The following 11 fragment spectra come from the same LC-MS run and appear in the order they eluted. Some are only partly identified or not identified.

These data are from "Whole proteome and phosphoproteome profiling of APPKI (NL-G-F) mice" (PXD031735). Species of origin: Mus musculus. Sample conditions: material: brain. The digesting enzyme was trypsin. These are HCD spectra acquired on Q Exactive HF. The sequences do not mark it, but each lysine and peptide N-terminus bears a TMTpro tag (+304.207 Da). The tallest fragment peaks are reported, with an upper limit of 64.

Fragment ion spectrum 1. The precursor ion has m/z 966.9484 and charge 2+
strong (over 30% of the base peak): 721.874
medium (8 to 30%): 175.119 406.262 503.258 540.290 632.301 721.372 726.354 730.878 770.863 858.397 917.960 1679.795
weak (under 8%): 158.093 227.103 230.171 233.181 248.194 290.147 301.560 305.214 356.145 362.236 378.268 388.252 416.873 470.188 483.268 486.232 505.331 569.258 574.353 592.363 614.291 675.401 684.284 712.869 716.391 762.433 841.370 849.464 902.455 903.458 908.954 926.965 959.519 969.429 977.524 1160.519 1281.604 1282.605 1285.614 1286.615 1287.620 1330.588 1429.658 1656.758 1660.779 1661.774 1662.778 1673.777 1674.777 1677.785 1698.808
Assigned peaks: {"y1": 175.12, "b1": 406.26, "y7": 858.40, "prec-H3PO4²⁺": 917.96, "y4": 503.26, "y5": 632.30, "b7-H3PO4": 977.52, "b2": 505.33, "whole tag": 305.21, "a1": 378.27, "b3-H2O": 574.35, "y13-H3PO4": 1429.66, "int(PEEN)": 470.19, "y7-NH3": 841.37, "int(PEE)": 356.15, "y4-NH3": 486.23, "y12-H3PO4": 1330.59, "y1-NH3": 158.09, "y5-H2O": 614.29, "b3": 592.36, "int(PEENVD)": 684.28, "y8-NH3": 969.43, "b4-H3PO4": 675.40, "y2": 290.15, "y10": 1160.52, "b5-H3PO4": 762.43, "int(PEENV)": 569.26, "b6-H3PO4": 849.46}
Candidate: TVST(+79.97)SSQPEENVDR [fairly confident, 85%] or TVS(+79.97)TSSQPEENVDR [doubtful, 5%]
Modifications: phosphorylation on T4
Formula: C69[13C]7H127N20[15N]2O34P
Measured neutral mass: 1931.882 Da

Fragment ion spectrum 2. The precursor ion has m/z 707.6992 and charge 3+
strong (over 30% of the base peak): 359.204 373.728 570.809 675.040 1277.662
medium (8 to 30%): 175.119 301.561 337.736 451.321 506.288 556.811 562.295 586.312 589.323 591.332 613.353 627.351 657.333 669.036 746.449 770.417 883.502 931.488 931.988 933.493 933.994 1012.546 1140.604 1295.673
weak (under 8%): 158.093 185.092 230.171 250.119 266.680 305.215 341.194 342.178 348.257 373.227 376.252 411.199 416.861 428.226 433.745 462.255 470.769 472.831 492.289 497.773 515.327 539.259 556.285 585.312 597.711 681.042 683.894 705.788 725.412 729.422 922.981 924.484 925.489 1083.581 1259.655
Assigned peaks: {"b4²⁺": 373.73, "b8²⁺": 570.81, "y12-H3PO4": 1277.66, "y3": 359.20, "prec-H3PO4³⁺": 675.04, "y1": 175.12, "b9²⁺": 627.35, "y7-H3PO4": 770.42, "b8": 1140.60, "y6-H3PO4": 657.33, "b4": 746.45, "b5": 883.50, "b7²⁺": 506.29, "b8-NH3²⁺": 562.30, "y9-H3PO4": 1012.55, "b2²⁺": 266.68, "y5-H3PO4": 556.29, "b4-NH3": 729.42, "b6-NH3²⁺": 462.26, "y4-H3PO4": 428.23, "b11-H2O²⁺": 725.41, "y3-NH3": 342.18, "b5-NH3²⁺": 433.75, "whole tag": 305.22, "y10-H3PO4": 1083.58, "y3-H2O": 341.19, "b10²⁺": 683.89, "b7-NH3²⁺": 497.77, "b6²⁺": 470.77, "y1-NH3": 158.09, "a1": 348.26, "b2-NH3": 515.33, "b1": 376.25, "int(PS)": 185.09}
Candidate: ARVDHGAEIITQS(+79.97)PSR [fairly confident, 95%]
Modifications: phosphorylation on S13
Formula: C80[13C]7H147N26[15N]2O31P
Measured neutral mass: 2120.076 Da

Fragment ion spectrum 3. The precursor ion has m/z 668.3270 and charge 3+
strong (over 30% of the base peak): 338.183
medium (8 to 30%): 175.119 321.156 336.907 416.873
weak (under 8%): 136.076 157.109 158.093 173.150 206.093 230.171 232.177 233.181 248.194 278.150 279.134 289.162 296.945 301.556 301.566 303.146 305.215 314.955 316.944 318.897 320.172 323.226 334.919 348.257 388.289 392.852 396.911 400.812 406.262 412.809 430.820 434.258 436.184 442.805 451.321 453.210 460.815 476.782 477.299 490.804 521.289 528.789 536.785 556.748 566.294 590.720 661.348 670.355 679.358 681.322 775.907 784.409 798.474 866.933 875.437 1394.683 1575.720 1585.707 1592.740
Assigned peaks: {"y2": 338.18, "y1": 175.12, "y2-NH3": 321.16, "immonium Y": 136.08, "y4": 566.29, "y5": 681.32, "b1": 434.26, "y1-NH3": 158.09, "whole tag": 305.22, "b3²⁺": 477.30, "b7-H3PO4²⁺": 670.36, "b2": 521.29, "y2-H2O": 320.17, "b9-H3PO4²⁺": 784.41, "y3-NH3": 436.18, "y1-H2O": 157.11, "a1": 406.26, "y3": 453.21}
Candidate: ESKSS(+79.97)DDIDYR [tentative, 60%] or ESKS(+79.97)SDDIDYR [doubtful, 35%]
Measured neutral mass: 2001.959 Da

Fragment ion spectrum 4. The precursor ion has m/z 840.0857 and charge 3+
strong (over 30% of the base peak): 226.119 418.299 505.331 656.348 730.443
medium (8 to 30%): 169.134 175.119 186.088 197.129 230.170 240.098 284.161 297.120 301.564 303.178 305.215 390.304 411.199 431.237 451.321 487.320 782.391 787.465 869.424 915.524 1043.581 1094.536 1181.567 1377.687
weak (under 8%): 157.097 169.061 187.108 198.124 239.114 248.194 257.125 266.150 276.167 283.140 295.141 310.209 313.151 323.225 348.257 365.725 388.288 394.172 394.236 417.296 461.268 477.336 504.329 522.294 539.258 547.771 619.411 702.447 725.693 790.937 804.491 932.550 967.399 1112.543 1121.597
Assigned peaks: {"b2": 505.33, "y5": 656.35, "b1": 418.30, "int(PQ)": 226.12, "b4": 730.44, "y10-H3PO4": 1094.54, "y1": 175.12, "y8-H3PO4": 869.42, "int(PV-CO)": 169.13, "whole tag": 305.22, "int(PVS)": 284.16, "b2-H2O": 487.32, "b6": 915.52, "int(QG)": 186.09, "b7": 1043.58, "b5": 787.47, "y7-H3PO4": 782.39, "int(PV)": 197.13, "y11-H3PO4": 1181.57, "y2": 303.18, "y13-H3PO4": 1377.69, "a1": 390.30, "y3": 431.24, "int(PQGQ)": 411.20, "int(SPQ)": 313.15, "int(PQG)": 283.14, "int(QQ)": 257.13, "int(PQGQQ)": 539.26, "int(SPQ-H2O)": 295.14, "a4": 702.45, "y10-H3PO4²⁺": 547.77, "int(PVS-H2O)": 266.15, "int(VS)": 187.11, "int(PQ-CO)": 198.12, "y8": 967.40, "a2": 477.34}
Candidate: LSPQGQQPVSPQSGS(+79.97)PQQQR [confident, 98%]
Modifications: phosphorylation on S15
Formula: C96[13C]7H170N31[15N]2O38P
Measured neutral mass: 2517.235 Da

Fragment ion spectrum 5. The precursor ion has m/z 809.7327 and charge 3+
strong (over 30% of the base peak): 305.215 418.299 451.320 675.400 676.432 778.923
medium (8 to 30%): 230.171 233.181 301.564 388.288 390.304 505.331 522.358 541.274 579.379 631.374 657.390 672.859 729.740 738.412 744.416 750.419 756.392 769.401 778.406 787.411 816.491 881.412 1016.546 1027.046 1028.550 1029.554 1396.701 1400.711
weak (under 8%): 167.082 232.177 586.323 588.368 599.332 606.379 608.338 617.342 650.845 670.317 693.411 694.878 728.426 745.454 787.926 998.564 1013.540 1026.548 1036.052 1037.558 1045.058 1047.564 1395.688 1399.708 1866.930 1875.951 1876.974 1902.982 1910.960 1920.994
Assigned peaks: {"y4": 676.43, "b1": 418.30, "b4-H3PO4": 675.40, "y1": 451.32, "whole tag": 305.22, "y13-H3PO4²⁺": 778.92, "a1": 390.30, "b2": 505.33, "y3": 579.38, "y2": 522.36, "y6-H3PO4": 816.49, "int(PATRD)": 541.27, "b10-H3PO4²⁺": 672.86, "b9-H3PO4²⁺": 608.34, "y5-H3PO4": 745.45, "b3": 606.38, "b3-H2O": 588.37, "int(PATRDE)": 670.32, "y11-H3PO4²⁺": 694.88}
Candidate: LSTS(+79.97)PATRDEAAS(+79.97)PGAK [confident, 98%]
Modifications: phosphorylation on S4 and phosphorylation on S13
Formula: C84[13C]14H167N23[15N]4O39P2
Measured neutral mass: 2426.176 Da

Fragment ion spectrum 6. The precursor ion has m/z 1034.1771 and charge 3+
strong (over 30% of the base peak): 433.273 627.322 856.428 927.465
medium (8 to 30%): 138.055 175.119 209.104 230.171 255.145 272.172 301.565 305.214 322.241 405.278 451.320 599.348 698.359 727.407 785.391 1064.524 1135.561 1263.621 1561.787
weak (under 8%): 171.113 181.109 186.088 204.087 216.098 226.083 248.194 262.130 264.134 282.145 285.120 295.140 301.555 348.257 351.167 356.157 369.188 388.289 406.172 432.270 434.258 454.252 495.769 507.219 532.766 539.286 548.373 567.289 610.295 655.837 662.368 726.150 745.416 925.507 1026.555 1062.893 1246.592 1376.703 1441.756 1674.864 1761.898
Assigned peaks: {"b1": 433.27, "y10": 927.47, "y6": 627.32, "y9": 856.43, "y11": 1064.52, "y12": 1135.56, "b4-H2O": 727.41, "y8": 785.39, "a1": 405.28, "y13": 1263.62, "whole tag": 305.21, "y2": 272.17, "y7": 698.36, "y16": 1561.79, "b3-H2O": 599.35, "int(AH)": 209.10, "y2-NH3": 255.15, "y1": 175.12, "y14": 1376.70, "y13-NH3": 1246.59, "y18": 1761.90, "int(PGSN)": 356.16, "b4": 745.42, "y11²⁺": 532.77, "y6-NH3": 610.30, "y3-NH3": 369.19, "b6-H3PO4": 925.51, "int(GQ)": 186.09, "int(AH-CO)": 181.11, "b7-H3PO4": 1026.56, "b11-H3PO4": 1441.76, "int(SQ)": 216.10, "int(LG)": 171.11, "y17": 1674.86}
Candidate: QPSQPT(+79.97)TSQSLGQLQAHAASAPGSNPR [tentative, 40%] or QPSQPTTS(+79.97)QSLGQLQAHAASAPGSNPR [doubtful, 25%] or QPSQPTT(+79.97)SQSLGQLQAHAASAPGSNPR [doubtful, 20%] or QPS(+79.97)QPTTSQSLGQLQAHAASAPGSNPR [doubtful, 10%]
Measured neutral mass: 3099.509 Da

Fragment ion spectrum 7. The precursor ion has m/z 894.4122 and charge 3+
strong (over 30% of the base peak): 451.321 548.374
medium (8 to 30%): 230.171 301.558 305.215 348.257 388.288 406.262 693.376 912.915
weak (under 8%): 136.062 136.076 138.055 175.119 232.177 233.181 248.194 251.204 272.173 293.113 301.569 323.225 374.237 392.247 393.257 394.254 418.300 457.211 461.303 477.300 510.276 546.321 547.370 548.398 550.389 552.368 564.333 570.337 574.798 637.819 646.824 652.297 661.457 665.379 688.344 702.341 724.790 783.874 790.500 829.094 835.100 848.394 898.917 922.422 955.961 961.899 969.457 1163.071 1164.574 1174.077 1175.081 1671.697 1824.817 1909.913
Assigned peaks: {"y2": 548.37, "y1": 451.32, "whole tag": 305.22, "b4": 693.38, "b1": 406.26, "b8-H3PO4²⁺": 574.80, "y3": 661.46, "b7-H3PO4²⁺": 510.28, "a4": 665.38, "b2": 477.30, "b10-H3PO4²⁺": 646.82, "b3": 564.33, "immonium Y": 136.08, "b9²⁺": 652.30, "y4": 790.50, "b3-H2O": 546.32, "b14-H3PO4²⁺": 961.90}
Candidate: TASETRS(+79.97)EGSEY(+79.97)EEIPK [leaning, 65%] or TASET(+79.97)RSEGSEY(+79.97)EEIPK [doubtful, 25%]
Measured neutral mass: 2680.215 Da

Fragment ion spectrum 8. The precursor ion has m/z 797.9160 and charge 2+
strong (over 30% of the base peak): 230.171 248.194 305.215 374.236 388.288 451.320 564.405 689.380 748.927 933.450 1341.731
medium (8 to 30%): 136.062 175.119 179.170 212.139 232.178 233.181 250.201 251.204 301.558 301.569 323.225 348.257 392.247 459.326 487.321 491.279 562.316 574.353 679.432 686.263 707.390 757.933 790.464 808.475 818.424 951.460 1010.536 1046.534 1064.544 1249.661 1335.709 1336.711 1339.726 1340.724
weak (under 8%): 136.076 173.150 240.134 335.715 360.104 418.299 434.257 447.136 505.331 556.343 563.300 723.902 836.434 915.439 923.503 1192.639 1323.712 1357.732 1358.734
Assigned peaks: {"y2": 564.41, "y1": 451.32, "b6-H3PO4": 933.45, "whole tag": 305.22, "b4-H3PO4": 689.38, "prec-H3PO4²⁺": 748.93, "b2-H2O": 487.32, "y4": 808.48, "b1": 392.25, "y3": 679.43, "b7-H3PO4": 1046.53, "b5-H3PO4": 818.42, "y4-H2O": 790.46, "b3-H3PO4": 574.35, "y5": 923.50, "b2": 505.33, "int(DED)": 360.10}
Candidate: SLS(+79.97)DEDLK [leaning, 70%] or S(+79.97)LSDEDLK [doubtful, 30%]
Measured neutral mass: 1593.817 Da

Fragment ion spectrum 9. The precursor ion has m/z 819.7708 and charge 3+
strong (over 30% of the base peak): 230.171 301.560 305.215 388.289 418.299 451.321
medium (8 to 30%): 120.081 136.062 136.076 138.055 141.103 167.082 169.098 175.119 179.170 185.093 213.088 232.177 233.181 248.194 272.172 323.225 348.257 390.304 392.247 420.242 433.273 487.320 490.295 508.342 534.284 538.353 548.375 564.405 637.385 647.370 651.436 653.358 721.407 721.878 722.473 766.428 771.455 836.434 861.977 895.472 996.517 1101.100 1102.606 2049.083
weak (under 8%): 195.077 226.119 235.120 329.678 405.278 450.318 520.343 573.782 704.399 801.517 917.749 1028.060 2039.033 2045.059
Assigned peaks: {"y1": 451.32, "whole tag": 305.22, "b1": 418.30, "y2": 508.34, "a1": 390.30, "b2-H3PO4": 487.32, "y3": 637.39, "y4": 766.43, "y6": 996.52, "y8²⁺": 771.46, "y5": 895.47, "b10-H3PO4²⁺": 861.98}
Candidate: LS(+79.97)TDDLKTEEEGK [leaning, 75%] or LST(+79.97)DDLKTEEEGK [doubtful, 15%] or LSTDDLKT(+79.97)EEEGK [doubtful, 5%]
Measured neutral mass: 2456.291 Da

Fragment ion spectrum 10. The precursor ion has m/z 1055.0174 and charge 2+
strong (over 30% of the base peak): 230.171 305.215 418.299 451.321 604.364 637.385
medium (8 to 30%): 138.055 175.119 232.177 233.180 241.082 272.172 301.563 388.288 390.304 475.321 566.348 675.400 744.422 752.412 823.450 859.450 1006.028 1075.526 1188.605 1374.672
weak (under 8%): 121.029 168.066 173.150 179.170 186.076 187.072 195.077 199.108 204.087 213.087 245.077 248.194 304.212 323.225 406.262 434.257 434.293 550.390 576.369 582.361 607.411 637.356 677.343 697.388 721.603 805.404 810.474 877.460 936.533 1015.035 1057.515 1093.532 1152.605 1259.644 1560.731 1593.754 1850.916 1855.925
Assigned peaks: {"y1": 451.32, "b1": 418.30, "y3": 637.39, "whole tag": 305.22, "b3": 604.36, "a1": 390.30, "b6-H3PO4": 859.45, "y2": 566.35, "y4": 752.41, "b11-H3PO4": 1374.67, "y5": 823.45, "b2": 475.32, "b8-H3PO4": 1075.53, "b5-H3PO4": 744.42, "b4": 675.40, "prec-H3PO4²⁺": 1006.03, "b9-H3PO4": 1188.61, "y8": 1152.61, "a3": 576.37, "y13-H3PO4": 1593.75, "b13-H3PO4": 1560.73, "int(GE)": 187.07, "b10-H3PO4": 1259.64, "y6": 936.53, "y1-NH3": 434.29}
Candidate: LGEAS(+79.97)DSELADADK [leaning, 80%] or LGEASDS(+79.97)ELADADK [doubtful, 20%]
Measured neutral mass: 2108.020 Da

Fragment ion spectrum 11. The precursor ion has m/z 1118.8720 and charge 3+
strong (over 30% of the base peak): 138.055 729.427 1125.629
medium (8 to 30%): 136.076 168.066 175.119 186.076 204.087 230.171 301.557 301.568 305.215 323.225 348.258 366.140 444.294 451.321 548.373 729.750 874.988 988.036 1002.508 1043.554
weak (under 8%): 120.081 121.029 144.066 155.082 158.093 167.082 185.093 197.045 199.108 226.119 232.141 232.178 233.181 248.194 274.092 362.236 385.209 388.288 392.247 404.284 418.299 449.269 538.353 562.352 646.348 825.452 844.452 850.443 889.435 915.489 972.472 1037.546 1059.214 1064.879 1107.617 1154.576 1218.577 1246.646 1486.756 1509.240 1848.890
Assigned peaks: {"y7": 729.43, "y11": 1125.63, "y19²⁺": 988.04, "whole tag": 305.22, "y4": 444.29, "y17²⁺": 874.99, "y1": 175.12, "y1-NH3": 158.09, "b2": 449.27, "b6-CH4SO": 889.44, "y16²⁺": 825.45, "b1": 362.24, "y8": 844.45, "y9": 915.49, "int(GVEV)": 385.21, "b4-CH4SO": 646.35, "y2": 232.14, "y11-H2O": 1107.62}
Candidate: GSM(+15.99)NNEM(+15.99)LS(+79.97)PEVGPVRDPLADGVEVLGR [fairly confident, 85%] or another sequence or form [doubtful, 15%]
Modifications: oxidation on M3, oxidation on M7 and phosphorylation on S9
Formula: C131[13C]7H230N37[15N]2O51PS2
Measured neutral mass: 3353.594 Da